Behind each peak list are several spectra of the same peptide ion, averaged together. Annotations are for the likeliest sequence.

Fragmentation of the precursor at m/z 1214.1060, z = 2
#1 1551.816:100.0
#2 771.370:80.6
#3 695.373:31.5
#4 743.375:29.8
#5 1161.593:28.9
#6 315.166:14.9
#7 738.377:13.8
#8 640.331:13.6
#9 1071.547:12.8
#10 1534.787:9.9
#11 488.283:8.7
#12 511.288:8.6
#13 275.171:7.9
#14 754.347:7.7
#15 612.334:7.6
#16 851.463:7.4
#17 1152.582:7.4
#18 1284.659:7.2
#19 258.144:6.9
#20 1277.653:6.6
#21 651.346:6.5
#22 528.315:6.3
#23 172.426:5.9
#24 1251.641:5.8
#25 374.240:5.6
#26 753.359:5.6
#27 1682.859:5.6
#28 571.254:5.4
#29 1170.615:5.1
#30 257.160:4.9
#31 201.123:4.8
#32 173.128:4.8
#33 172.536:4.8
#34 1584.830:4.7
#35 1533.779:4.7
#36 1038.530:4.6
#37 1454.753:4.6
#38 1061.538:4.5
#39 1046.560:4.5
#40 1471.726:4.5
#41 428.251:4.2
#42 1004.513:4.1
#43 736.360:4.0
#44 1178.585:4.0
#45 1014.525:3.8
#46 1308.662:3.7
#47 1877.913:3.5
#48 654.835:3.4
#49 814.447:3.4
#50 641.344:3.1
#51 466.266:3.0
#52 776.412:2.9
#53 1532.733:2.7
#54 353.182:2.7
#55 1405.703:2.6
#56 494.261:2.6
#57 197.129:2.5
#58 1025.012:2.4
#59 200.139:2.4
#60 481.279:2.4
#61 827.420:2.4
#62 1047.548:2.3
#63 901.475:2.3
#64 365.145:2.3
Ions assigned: a2 at 173.128, b2 at 201.123, y2-H2O at 257.160, y2-NH3 at 258.144, y2 at 275.171, b3 at 315.166, int SYN at 365.145, y3 at 374.240, b4 at 428.251, int PGLNV at 481.279, y4 at 488.283, y5 at 651.346, y6 at 738.377, y14²⁺ at 776.412, y7 at 851.463, y8 at 1014.525, y9 at 1071.547, y20-H2O²⁺ at 1161.593, y10 at 1170.615, y11 at 1284.659, y13 at 1454.753, y14-NH3 at 1534.787, y14 at 1551.816, y15 at 1682.859
Potential peptides:
1. SINLM[Carbamidomethyl]EMPGLNVGYLSYNVQK, probability 0.85
2. SINLME[Carbamidomethyl]MPGLNVGYLSYNVQK, probability 0.10
Mods: carbamidomethylation on M5
Chemical formula: C107H171N27O33S2
Monoisotopic mass: 2426.1974 Da
Intensity explained: 47%
Taxon: Escherichia coli

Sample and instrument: This one is from Escherichia coli. The experiment used HCD for fragmentation.